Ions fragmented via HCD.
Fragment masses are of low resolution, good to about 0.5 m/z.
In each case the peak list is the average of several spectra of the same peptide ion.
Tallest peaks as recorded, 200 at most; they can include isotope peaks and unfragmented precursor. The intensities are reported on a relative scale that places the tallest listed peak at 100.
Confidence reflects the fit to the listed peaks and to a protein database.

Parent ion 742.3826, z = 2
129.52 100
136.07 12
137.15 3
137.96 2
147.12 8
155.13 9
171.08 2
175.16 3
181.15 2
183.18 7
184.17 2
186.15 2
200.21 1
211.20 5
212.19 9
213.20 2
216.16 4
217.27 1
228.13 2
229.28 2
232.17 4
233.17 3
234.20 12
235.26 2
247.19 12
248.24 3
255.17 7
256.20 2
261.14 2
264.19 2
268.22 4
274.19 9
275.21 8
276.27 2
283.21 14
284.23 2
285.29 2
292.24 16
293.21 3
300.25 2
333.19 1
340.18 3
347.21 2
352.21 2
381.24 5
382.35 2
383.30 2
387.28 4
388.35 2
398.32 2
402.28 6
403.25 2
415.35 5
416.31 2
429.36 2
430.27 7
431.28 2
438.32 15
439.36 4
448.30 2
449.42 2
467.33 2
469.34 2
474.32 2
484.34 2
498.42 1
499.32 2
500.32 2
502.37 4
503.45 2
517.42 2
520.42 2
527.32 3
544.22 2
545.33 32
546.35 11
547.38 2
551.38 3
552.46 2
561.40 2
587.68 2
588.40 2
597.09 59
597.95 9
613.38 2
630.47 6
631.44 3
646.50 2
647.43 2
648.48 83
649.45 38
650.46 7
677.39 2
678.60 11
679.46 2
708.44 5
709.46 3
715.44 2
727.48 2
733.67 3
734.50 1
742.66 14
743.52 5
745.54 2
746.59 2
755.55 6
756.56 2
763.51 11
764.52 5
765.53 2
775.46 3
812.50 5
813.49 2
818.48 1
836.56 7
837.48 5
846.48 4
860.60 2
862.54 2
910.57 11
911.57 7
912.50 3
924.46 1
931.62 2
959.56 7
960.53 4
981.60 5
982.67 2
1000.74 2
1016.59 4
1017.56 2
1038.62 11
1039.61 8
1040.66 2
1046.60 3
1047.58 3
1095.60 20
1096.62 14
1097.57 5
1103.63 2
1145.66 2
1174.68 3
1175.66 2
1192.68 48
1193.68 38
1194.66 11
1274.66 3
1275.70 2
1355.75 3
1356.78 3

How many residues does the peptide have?
It has 14 residues.

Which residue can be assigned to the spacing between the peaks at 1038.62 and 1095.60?
The separation is 56.98, consistent with glycine (G) at residue mass 57.02.

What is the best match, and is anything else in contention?
KYPGGAFDPLGFSK - near certain, 99%

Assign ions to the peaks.
648.48: y6
597.09: y12++
1192.68: y12
649.45: y6 isotope
1193.68: y12 isotope
1095.60: y11
292.24: b2
438.32: y4
1096.62: y11 isotope
234.20: y2
136.07: immonium Y
1038.62: y10
910.57: y8
763.51: y7
678.60: y13++
274.19: b2-H2O
147.12: y1
1039.61: y10 isotope
911.57: y8 isotope
836.56: b8
630.47: y6-H2O
764.52: y7 isotope
381.24: y3
837.48: b8 isotope
981.60: y9
439.36: y4 isotope
1046.60: b10
1174.68: y12-H2O
551.38: y5
1047.58: b10 isotope
1355.75: y13
982.67: y9 isotope
1103.63: b11
382.35: y3 isotope